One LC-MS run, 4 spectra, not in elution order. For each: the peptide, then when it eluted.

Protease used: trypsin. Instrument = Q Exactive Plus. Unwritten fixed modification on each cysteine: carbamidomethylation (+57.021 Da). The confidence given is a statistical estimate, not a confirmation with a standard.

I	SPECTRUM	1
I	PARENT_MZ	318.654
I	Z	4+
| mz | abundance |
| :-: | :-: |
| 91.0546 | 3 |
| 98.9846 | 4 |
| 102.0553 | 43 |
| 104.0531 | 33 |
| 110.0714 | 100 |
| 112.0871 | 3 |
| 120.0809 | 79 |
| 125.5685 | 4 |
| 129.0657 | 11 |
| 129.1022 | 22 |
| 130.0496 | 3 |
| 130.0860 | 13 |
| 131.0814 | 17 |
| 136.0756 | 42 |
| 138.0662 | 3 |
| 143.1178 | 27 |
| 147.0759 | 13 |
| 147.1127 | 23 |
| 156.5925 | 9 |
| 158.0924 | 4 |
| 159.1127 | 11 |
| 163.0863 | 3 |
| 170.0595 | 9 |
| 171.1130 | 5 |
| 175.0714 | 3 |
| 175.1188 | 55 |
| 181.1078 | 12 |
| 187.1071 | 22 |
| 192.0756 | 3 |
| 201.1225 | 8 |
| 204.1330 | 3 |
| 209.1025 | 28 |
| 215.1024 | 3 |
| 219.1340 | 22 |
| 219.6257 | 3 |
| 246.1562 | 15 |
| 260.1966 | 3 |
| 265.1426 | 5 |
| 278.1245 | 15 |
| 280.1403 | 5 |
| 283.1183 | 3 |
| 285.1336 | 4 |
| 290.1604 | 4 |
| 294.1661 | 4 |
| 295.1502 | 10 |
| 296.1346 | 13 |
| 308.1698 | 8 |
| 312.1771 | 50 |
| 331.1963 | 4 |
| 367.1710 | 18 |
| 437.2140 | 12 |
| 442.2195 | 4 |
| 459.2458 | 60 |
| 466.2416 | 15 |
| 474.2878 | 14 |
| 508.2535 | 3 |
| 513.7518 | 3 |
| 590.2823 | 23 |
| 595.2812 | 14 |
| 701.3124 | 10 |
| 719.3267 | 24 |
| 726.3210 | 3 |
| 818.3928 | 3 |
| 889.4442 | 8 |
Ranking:
#1 SSAHAVEMFHR - firm
Matched peaks:
102.0553 → immonium E
104.0531 → immonium M
110.0714 → immonium H
112.0871 → immonium R-NH3
120.0809 → immonium F
143.1178 → internal AV-CO
147.0759 → a2
156.5925 → y2 2+
158.0924 → y1-NH3
171.1130 → internal AV
175.0714 → b2
175.1188 → y1
181.1078 → internal AH-CO
209.1025 → internal AH
278.1245 → internal SAH-H2O
280.1403 → internal AHA
285.1336 → internal FH
294.1661 → y2-H2O
295.1502 → y2-NH3
296.1346 → internal SAH
308.1698 → internal HAV
312.1771 → y2
367.1710 → internal SAHA
437.2140 → internal HAVE
442.2195 → y3-NH3
459.2458 → y3
513.7518 → y8 2+
590.2823 → y4
701.3124 → y5-H2O
719.3267 → y5
818.3928 → y6
889.4442 → y7
RT: 44.0 min

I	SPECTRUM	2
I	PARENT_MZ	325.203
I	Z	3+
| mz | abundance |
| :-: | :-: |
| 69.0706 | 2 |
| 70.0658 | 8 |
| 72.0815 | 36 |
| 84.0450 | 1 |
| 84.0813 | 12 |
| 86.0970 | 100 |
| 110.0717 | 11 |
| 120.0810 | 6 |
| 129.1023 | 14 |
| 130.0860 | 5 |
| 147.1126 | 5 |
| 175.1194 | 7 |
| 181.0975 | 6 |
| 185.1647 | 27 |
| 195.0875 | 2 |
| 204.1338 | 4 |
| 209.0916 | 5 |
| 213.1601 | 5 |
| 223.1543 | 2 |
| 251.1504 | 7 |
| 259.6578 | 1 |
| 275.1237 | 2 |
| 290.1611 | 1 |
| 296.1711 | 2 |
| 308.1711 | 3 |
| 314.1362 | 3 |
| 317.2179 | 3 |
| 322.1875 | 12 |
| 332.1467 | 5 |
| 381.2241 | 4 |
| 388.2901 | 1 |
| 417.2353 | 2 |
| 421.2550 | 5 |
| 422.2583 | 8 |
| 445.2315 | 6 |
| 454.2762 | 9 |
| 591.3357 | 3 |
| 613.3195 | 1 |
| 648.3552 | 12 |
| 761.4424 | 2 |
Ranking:
#1 IVLGHHLGK - firm
Matched peaks:
72.0815 → immonium V
84.0813 → immonium K-NH3
86.0970 → immonium L/I
110.0717 → immonium H
129.1023 → y1-H2O
130.0860 → y1-NH3
147.1126 → y1
185.1647 → a2
195.0875 → internal GH
204.1338 → y2
213.1601 → b2
223.1543 → internal HL-CO
251.1504 → internal HL
275.1237 → internal HH
296.1711 → y5 2+
308.1711 → internal LGH
317.2179 → y3
332.1467 → internal GHH
381.2241 → y7 2+
445.2315 → internal LGHH
454.2762 → y4
591.3357 → y5
648.3552 → y6
761.4424 → y7
RT: 39.3 min

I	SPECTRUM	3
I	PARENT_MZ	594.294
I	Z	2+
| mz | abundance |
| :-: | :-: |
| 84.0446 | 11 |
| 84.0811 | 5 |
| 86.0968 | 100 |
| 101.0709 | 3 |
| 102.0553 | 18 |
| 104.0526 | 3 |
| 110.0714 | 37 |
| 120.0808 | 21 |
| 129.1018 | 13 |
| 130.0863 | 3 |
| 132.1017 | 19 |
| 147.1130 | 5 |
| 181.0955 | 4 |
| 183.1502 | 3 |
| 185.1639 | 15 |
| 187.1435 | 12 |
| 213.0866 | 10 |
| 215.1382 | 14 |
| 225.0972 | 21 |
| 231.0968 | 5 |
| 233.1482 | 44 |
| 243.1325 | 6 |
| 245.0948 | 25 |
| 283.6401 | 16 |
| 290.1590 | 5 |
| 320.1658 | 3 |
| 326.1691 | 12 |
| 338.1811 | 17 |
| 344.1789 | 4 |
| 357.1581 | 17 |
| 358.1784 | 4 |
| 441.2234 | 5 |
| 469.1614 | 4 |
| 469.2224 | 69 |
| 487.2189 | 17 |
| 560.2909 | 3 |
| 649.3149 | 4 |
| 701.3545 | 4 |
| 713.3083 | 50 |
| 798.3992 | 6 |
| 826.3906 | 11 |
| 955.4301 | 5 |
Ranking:
#1 HSLMPM[Oxidation]LETL - firm
Matched peaks:
84.0446 → immonium E-H2O
86.0968 → immonium L/I
102.0553 → immonium E
104.0526 → immonium M
110.0714 → immonium H
132.1017 → y1
213.0866 → internal ET-H2O
215.1382 → y2-H2O
225.0972 → b2
231.0968 → internal ET
233.1482 → y2
243.1325 → internal LE
245.0948 → internal PM[Oxidation]
283.6401 → b5 2+
338.1811 → b3
344.1789 → y3-H2O
357.1581 → b6 2+
358.1784 → internal PM[Oxidation]L
441.2234 → a4
469.2224 → b4
487.2189 → internal PM[Oxidation]LE
701.3545 → y6-H2O
713.3083 → b6
798.3992 → a7
826.3906 → b7
955.4301 → b8
RT: 119.8 min

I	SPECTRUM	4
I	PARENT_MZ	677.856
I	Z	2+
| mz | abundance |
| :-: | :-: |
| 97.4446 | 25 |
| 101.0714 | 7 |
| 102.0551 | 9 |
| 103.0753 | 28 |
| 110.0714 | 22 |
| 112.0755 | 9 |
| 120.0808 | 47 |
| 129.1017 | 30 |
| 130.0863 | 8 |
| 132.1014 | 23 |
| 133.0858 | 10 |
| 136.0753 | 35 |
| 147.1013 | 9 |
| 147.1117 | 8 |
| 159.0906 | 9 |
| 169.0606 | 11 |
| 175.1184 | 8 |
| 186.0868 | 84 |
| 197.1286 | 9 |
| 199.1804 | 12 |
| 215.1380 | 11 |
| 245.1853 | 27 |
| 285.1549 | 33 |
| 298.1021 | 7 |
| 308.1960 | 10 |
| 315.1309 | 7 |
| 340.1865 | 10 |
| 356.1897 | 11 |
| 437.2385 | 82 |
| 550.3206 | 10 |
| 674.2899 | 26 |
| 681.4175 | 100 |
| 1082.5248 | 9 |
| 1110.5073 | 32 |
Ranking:
#1 GQVASCAPPLEIL - firm
Matched peaks:
101.0714 → immonium Q
102.0551 → immonium E
132.1014 → y1
169.0606 → b2-NH3
186.0868 → b2
245.1853 → y2
285.1549 → b3
308.1960 → internal PPL
340.1865 → internal PLE
356.1897 → b4
437.2385 → internal PPLE
550.3206 → internal PPLEI
674.2899 → b7
681.4175 → y6
RT: 133.8 min